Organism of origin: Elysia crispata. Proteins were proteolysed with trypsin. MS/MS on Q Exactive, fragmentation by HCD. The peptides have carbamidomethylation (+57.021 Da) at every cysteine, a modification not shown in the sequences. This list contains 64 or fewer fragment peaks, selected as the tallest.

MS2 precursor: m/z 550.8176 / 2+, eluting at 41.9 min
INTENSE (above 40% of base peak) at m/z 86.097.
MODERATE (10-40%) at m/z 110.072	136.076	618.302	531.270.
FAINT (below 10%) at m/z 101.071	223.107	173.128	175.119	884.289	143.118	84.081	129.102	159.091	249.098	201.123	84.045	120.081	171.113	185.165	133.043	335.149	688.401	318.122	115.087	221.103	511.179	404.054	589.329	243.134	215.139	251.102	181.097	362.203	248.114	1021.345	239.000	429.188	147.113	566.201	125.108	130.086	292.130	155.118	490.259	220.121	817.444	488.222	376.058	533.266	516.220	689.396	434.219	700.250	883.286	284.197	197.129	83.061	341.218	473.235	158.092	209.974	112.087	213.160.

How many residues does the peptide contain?
The peptide is 11 residues long.

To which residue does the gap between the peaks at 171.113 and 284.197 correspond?
The interval measures 113.084 and matches leucine or isoleucine (L/I), residue mass 113.084.

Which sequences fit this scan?
GLLEVVQSGAK [near certain, 99%]

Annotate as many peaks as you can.
y1 +K (147.113), y4 +SGA (362.203), y5 +Q (490.259), y6 +V (589.329), y7 +V (688.401), y8 +E (817.444), b2 +GL (171.113), b3 +L (284.197), y1-18 (129.102), y1-17 (130.086), y2-17 (201.123), y5-17 (473.235), a2 (143.118), immonium E-18 (84.045), immonium K-17 (84.081), immonium L/I (86.097), immonium Q (101.071)

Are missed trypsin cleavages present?
No missed cleavages.